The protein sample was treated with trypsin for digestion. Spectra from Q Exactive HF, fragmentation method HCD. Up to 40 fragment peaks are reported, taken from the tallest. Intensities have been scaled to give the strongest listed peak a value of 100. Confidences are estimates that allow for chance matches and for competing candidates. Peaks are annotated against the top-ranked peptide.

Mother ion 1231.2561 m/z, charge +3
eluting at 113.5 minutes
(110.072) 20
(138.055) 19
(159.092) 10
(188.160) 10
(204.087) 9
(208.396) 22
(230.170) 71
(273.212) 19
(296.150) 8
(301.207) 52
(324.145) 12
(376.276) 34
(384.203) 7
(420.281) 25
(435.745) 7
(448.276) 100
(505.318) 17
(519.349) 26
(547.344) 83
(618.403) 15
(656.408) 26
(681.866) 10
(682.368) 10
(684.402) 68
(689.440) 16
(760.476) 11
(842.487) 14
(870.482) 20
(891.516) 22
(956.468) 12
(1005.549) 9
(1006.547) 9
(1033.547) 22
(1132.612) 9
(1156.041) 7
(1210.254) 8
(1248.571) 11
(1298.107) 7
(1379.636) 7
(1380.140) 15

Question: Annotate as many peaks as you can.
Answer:
376.276	y1 +K(tmt)
505.318	y2 +E
618.403	y3 +L
689.440	y4 +A
760.476	y5 +A
891.516	y6 +M
1006.547	y7 +D
681.866	y10++ +ARE
956.468	y15++
301.207	b1 +(tmt)-A
448.276	b2 +F
547.344	b3 +V
684.402	b4 +H
870.482	b5 +W
435.745	b5++
1033.547	b6 +Y
1132.612	b7 +V
273.212	a1
420.281	a2
519.349	a3
656.408	a4
842.487	a5
1005.549	a6
296.150	internal-HW-CO
324.145	internal-HW
384.203	internal-FVH
110.072	immonium H
159.092	immonium W
230.170	tag ion
682.368	y10++ M+1

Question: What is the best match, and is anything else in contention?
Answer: (tmt)-AFVHWYVGEGM(ox)EEGEFSEAREDMAALEK(tmt) (99%)

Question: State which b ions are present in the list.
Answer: b1, b2, b3, b4, b5, b6 and b7.

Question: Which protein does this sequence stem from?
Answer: Tubulin alpha-1A chain (TUBA1A, Q71U36), residues 403 to 430 (shared; other genes: 3).

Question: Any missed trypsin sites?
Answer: Yes, 1: after R20.